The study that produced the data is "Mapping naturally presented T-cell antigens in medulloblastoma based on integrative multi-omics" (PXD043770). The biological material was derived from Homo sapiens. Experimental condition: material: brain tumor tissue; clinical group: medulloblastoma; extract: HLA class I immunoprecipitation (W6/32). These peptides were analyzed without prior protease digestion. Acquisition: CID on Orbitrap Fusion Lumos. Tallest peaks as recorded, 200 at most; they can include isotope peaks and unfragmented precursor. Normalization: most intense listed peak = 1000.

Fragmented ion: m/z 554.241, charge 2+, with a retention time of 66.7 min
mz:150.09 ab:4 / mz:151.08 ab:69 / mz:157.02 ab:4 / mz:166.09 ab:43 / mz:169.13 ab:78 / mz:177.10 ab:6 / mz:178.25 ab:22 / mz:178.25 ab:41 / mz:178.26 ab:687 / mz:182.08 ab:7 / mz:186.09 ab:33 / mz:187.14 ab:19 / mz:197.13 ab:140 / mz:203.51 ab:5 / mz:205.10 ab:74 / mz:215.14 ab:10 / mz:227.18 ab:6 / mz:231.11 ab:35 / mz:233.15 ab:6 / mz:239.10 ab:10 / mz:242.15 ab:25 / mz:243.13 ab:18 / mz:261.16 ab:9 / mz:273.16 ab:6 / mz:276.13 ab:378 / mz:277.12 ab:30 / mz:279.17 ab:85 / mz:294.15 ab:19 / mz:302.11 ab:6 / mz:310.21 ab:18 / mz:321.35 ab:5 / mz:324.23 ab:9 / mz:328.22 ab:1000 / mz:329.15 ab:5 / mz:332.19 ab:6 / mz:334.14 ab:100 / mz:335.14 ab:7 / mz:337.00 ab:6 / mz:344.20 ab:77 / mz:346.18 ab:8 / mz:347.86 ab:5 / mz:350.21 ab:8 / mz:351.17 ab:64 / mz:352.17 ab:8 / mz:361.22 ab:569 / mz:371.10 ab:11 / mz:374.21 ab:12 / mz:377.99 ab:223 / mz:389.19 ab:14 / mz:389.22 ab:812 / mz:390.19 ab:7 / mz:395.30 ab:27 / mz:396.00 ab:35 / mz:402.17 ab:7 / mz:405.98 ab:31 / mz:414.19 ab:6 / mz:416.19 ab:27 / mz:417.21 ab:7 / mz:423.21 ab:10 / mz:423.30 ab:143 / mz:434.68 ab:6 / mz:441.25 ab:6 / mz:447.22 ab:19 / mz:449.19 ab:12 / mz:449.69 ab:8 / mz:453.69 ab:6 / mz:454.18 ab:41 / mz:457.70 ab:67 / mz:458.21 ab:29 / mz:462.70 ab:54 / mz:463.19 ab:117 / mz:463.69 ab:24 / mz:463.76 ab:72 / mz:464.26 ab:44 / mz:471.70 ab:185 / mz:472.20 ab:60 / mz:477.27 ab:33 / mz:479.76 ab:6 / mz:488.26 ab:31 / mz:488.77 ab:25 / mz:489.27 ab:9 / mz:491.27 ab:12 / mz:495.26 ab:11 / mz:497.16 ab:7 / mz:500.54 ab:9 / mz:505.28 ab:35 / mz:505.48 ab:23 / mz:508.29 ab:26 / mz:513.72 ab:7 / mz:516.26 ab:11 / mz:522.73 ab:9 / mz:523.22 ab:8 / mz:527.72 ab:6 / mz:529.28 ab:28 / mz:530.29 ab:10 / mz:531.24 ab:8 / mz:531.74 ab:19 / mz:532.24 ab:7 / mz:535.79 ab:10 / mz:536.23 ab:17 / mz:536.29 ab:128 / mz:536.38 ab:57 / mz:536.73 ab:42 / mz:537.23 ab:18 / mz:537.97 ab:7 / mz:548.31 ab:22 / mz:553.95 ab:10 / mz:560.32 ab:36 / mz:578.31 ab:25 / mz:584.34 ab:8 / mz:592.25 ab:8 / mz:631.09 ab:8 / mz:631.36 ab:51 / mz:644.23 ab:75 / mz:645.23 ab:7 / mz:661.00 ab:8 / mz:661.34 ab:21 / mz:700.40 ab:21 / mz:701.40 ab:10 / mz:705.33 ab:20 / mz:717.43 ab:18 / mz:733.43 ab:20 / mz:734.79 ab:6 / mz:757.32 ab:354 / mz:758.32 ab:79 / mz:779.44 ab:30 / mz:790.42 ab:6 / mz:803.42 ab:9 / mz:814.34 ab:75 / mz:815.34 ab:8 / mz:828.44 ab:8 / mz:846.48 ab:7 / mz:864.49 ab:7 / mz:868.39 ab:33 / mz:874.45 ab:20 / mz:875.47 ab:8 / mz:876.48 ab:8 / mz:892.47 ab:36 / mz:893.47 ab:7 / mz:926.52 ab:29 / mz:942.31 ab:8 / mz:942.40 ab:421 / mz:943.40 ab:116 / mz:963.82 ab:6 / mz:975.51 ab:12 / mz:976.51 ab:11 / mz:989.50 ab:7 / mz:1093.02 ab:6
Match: DEHDFLGQF
Chance of being right: 0.99
Modifications: none
Elemental formula: C50H66N12O17
Share of listed intensity explained: 28%
Bonds covered: 5 of 8
Fragment matches: 166.09 (y1), 276.13 (y2-18), 277.12 (y2-17), 294.15 (y2), 334.14 (y3-17), 335.14 (y3-17 isotope), 351.17 (y3), 352.17 (y3 isotope), 423.21 (y7-18^2+), 447.22 (y4-17), 462.70 (b8-18^2+), 463.19 (b8-17^2+), 463.69 (b8-17^2+ isotope), 471.70 (b8^2+), 472.20 (b8^2+ isotope), 497.16 (b4), 644.23 (b5), 645.23 (b5 isotope), 757.32 (b6), 758.32 (b6 isotope), 814.34 (b7), 815.34 (b7 isotope), 942.40 (b8), 943.40 (b8 isotope)
Further peaks fit a co-eluting peptide: KQFGVAPFTI/2 at m/z 554.31, with 233.15 (y2), 477.27 (y4), 548.31 (y5), 560.32 (b5), 631.36 (b6)